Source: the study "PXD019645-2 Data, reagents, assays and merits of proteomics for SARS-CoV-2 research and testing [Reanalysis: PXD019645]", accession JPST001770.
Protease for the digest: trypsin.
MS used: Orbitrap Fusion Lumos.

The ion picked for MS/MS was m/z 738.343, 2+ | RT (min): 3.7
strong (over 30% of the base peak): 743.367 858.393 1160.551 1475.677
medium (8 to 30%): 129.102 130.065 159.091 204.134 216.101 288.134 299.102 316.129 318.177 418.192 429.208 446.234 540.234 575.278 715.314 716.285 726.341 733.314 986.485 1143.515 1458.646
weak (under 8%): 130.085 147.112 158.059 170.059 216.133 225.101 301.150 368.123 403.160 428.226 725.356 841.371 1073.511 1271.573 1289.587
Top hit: WESSKDPAEQNGK
Estimated probability: 99%
Calculated monoisotopic mass: 1474.6688 Da
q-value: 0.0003
Measured neutral mass: 1474.671 Da
Fragment annotation:
y1-H2O: 129.10
y1-NH3: 130.09
y1: 147.11
imm. W: 159.09
y2: 204.13
int(SK): 216.13
a2: 288.13
y3-NH3: 301.15
b2: 316.13
y3: 318.18
b3: 403.16
int(SSKD): 418.19
y4-H2O: 428.23
y4-NH3: 429.21
y4: 446.23
y5: 575.28
b6-NH3: 716.29
y7-H2O: 725.36
y7-NH3: 726.34
b6: 733.31
y7: 743.37
y8-NH3: 841.37
y8: 858.39
y9: 986.49
y10: 1073.51
y11-NH3: 1143.52
y11: 1160.55
y12-H2O: 1271.57
y12: 1289.59
parent: 1475.68